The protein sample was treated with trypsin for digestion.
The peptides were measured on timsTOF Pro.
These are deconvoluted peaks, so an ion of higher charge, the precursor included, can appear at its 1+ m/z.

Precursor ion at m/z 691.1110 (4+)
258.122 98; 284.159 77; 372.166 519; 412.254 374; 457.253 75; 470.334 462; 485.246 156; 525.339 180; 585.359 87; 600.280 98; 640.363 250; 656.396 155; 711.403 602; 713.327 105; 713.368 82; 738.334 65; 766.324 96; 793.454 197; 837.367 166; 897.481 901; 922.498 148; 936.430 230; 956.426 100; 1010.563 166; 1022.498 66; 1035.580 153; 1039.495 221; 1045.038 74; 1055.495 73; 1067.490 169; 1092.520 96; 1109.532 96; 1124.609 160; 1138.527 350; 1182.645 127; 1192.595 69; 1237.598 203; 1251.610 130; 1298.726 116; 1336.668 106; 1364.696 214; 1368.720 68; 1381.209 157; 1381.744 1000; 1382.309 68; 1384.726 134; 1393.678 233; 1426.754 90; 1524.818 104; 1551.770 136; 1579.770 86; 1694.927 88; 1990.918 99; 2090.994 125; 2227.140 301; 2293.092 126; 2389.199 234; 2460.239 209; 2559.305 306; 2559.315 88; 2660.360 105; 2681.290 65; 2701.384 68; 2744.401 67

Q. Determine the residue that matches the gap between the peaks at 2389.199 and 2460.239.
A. The spacing comes out at 71.040. That corresponds to alanine (A), residue mass 71.037.

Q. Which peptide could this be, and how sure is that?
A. TTVAYHEAGHAVVGWFLEHADPLLK [99%]

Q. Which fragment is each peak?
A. 284.16 -> b3-H2O; 372.17 -> internal AYH; 470.33 -> y4; 585.36 -> y5; 656.40 -> y6; 713.37 -> y12²⁺; 793.45 -> y7; 922.50 -> y8; 1035.58 -> y9; 1039.50 -> a10; 1045.04 -> y19²⁺; 1067.49 -> b10; 1138.53 -> b11; 1182.65 -> y10; 1237.60 -> b12; 1251.61 -> b23²⁺; 1336.67 -> b13; 1368.72 -> y11; 1381.21 -> parent²⁺; 1393.68 -> b14; 1524.82 -> y13; 1551.77 -> a15; 1579.77 -> b15; 1694.93 -> y15; 2389.20 -> y21; 2460.24 -> y22; 2559.32 -> y23; 2660.36 -> y24

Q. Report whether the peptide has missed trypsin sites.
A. No, none.

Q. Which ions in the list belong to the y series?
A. y4, y5, y6, y7, y8, y9, y10, y11, y12, y13, y15, y19, y21, y22, y23 and y24.

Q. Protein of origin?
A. Mitochondrial inner membrane m-AAA protease component AFG3L1 (Afg3l1, Q920A7), residues 561 to 585.